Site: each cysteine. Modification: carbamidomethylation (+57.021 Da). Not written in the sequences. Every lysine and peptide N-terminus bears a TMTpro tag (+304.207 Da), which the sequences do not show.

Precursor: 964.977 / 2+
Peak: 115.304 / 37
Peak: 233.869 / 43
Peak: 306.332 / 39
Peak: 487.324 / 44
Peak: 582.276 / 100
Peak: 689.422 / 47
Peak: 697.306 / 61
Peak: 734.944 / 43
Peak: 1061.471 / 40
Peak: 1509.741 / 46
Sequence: DGIVELWDDMFER - 90%
Bonds covered: 3 of 12 | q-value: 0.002 | Source protein: Echinoderm microtubule-associated protein-like 6 (Eml6, Q5SQM0) | Position in protein: 922-934 | Organism: Mus musculus | Observed mass: 1927.939 Da
Annotated peaks: y(4) (582.276) | b(4) (689.422) | y(5) (697.306)

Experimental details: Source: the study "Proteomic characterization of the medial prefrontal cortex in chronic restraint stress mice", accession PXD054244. Organism(s): Mus musculus. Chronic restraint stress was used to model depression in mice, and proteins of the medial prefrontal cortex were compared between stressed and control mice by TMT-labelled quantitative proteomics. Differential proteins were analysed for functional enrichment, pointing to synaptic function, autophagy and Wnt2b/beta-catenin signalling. The sample: material: medial prefrontal cortex. Enzymatic digestion was performed using trypsin. Instrument of acquisition: Orbitrap Fusion Lumos.